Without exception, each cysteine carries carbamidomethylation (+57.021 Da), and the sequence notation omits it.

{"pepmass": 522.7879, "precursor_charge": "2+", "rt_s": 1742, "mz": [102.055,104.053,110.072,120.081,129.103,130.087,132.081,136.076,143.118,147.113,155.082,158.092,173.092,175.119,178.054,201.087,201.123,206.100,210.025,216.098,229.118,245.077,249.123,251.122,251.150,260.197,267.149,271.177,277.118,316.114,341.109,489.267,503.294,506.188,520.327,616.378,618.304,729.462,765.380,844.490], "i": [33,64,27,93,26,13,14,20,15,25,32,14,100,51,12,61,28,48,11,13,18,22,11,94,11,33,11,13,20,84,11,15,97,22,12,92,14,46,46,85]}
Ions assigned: 175.119: y1+, 503.294: y4+, 616.378: y5+, 729.462: y6+, 844.490: y7+, 201.087: b2+, 316.114: b3+, 158.092: y1-NH3+, 271.177: y2-NH3+, 173.092: a2+, 201.123: internal-LS, 216.098: internal-SQ, 229.118: internal-DL, 245.077: internal-ED, 102.055: immonium E
Candidate sequences:
1) AEDLLSQLR (99%)
Modifications: none
Calculated mass: 1043.5611 Da
Matched intensity: 52%
Source protein: Recombination-associated protein RdgC (rdgC, A0A177N9N7)
Position in protein: 146-154
Neutral mass: 1043.561 Da
Stretches of unproven order: A1-E2, S6-L8

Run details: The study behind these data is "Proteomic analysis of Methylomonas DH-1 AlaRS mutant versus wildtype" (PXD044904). Source species: Methylomonas sp. Conditions of this sample: strain: DH-1; material: cells; medium: nitrate mineral salts medium with 20% methane. Peptides were produced with trypsin as the protease. These are HCD spectra acquired on Q Exactive Plus.